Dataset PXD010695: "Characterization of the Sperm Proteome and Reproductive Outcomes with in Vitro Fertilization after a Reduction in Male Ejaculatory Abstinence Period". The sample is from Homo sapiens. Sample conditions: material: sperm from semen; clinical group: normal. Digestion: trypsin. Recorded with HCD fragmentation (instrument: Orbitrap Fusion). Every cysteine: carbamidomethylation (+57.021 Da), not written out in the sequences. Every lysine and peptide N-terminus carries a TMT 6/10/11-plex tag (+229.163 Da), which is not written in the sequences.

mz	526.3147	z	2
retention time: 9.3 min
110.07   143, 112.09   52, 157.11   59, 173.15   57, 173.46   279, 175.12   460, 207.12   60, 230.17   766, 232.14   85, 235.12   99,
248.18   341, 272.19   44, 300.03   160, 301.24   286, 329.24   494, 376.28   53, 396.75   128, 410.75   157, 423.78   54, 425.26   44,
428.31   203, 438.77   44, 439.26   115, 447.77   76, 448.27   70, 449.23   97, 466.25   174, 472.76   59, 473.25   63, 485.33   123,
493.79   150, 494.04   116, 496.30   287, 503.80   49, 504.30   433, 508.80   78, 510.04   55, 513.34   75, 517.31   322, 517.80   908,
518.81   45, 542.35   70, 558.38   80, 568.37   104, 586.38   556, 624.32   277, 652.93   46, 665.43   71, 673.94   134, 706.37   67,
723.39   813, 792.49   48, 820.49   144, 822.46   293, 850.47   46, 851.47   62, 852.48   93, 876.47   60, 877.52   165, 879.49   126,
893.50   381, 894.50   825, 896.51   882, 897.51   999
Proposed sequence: VVGTPHGR, probability 99%
Modified residues: only the fixed ones | Formula: C43[13C]4H79N14[15N]O12 | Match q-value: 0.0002 | From protein: Golgi-associated RAB2 interactor protein 4 (GARIN4, Q8IYT1) | Residues: 541-548 | Species: Homo sapiens | Precursor neutral mass: 1050.615 Da
Annotation: 517.80 = prec-NH3++, 723.39 = y7, 230.17 = intact tag, 586.38 = b4, 329.24 = b1, 175.12 = y1, 517.31 = prec-H2O++, 301.24 = a1, 624.32 = y6, 428.31 = b2, 466.25 = y4, 877.52 = b7, 410.75 = b6++, 820.49 = b6, 110.07 = H immonium, 485.33 = b3, 439.26 = b7++, 568.37 = b4-H2O, 235.12 = internal PH, 449.23 = y4-NH3, 232.14 = y2, 558.38 = a4, 706.37 = y7-NH3, 207.12 = internal PH-CO, 157.11 = y1-H2O, 112.09 = R-NH3 immonium, 792.49 = a6